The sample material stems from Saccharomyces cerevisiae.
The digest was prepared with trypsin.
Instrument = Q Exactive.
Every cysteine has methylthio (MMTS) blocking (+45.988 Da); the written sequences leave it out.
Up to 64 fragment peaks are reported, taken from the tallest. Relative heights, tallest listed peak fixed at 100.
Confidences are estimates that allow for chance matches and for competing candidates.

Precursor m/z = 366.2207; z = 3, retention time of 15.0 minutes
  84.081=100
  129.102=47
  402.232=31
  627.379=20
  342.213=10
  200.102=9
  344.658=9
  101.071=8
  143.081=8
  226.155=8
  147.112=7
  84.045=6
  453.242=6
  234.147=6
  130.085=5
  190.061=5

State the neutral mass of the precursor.
Neutral mass: 1095.640 Da; formula: (m/z − 1.00728) × 3.

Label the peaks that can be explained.
84.045 is imm Q-NH3, 84.081 is imm K-NH3, 101.071 is imm Q, 129.102 is y(1)-H2O, 130.085 is y(1)-NH3, 147.112 is y(1), 234.147 is y(2), 342.213 is b(4), 402.232 is y(4), 453.242 is b(5)-NH3, 627.379 is y(6)

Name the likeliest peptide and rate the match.
KAAAQPKPASK - near certain

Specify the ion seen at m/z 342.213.
m/z 342.213 corresponds to b(4), i.e. the first 4 residues (KAAA), charge 1+.

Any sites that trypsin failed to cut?
Cleavage was missed after K1, for a total of 1.

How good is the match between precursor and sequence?
Taking 366.2206 as the calculated m/z, the error equals +0.2 ppm.

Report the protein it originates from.
Lysine--tRNA ligase, cytoplasmic (KRS1, P15180), residues 49 to 59.